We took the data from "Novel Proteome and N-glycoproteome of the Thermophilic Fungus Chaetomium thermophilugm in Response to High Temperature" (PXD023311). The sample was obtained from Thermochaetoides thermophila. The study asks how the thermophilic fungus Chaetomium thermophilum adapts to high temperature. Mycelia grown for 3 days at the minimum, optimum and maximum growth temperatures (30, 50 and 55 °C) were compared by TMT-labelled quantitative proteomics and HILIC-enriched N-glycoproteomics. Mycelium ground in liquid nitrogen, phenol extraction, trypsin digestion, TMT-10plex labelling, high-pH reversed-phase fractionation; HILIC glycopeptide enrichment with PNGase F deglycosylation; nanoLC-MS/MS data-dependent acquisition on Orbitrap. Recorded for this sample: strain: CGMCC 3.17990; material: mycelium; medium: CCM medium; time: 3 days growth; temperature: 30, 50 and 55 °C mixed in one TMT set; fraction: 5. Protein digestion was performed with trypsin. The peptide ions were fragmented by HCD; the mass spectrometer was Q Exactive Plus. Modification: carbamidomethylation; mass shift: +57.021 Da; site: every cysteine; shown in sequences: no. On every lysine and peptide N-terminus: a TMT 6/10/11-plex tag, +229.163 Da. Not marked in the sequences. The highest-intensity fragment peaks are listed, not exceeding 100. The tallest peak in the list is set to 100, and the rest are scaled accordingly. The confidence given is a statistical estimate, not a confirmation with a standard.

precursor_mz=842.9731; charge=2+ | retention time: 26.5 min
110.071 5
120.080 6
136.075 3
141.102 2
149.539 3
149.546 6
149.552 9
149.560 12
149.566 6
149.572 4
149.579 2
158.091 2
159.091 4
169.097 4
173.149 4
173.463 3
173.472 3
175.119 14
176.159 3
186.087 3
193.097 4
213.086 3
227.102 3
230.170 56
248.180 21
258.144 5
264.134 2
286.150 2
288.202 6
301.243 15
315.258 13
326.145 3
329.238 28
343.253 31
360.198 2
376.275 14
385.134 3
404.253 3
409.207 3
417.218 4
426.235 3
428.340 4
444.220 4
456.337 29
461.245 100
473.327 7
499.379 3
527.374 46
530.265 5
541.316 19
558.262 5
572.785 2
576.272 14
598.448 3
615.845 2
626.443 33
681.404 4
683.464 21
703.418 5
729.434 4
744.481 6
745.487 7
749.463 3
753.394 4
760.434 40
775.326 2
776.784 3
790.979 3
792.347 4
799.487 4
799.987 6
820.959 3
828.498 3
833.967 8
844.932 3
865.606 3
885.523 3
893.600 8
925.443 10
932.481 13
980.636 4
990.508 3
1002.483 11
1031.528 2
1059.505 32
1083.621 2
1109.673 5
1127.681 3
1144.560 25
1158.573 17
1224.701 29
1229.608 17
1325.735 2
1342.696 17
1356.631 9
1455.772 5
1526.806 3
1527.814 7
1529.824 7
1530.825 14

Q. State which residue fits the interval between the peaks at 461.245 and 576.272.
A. A residue mass of 115.027, that of asparagine (N) with deamidation, matches the observed gap of 115.027.

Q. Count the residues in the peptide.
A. The peptide is 14 residues long.

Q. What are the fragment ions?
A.
- 175.12: y1+
- 360.20: y3+
- 461.25: y4+
- 576.27: y5+
- 792.35: y7+
- 1002.48: y9+
- 1059.51: y10+
- 1158.57: y11+
- 1229.61: y12+
- 1342.70: y13+
- 343.25: b1+
- 456.34: b2+
- 527.37: b3+
- 626.44: b4+
- 683.46: b5+
- 893.60: b7+
- 980.64: b8+
- 1109.67: b9+
- 1224.70: b10+
- 158.09: y1-NH3+
- 286.15: y2-NH3+
- 444.22: y4-NH3+
- 558.26: y5-H2O+
- 775.33: y7-NH3+
- 315.26: a1+
- 428.34: a2+
- 499.38: a3+
- 598.45: a4+
- 865.61: a7+
- 833.97: prec-H2O++
- 186.09: internal GQ
- 230.17: intact tag

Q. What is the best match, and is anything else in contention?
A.
* LLAVGPLSEN[Deamidated]TGQR - very high

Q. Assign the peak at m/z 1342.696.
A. m/z 1342.696 = y13+; the last 13 residues (LAVGPLSENTGQR), charge 1+.

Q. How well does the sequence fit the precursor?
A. From the calculated m/z, 842.9752, an error of -2.5 ppm follows.

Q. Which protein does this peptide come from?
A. Pyruvate carboxylase (CTHT_0073000, G0SHQ5, Chaetomium thermophilum), residues 1070 to 1083.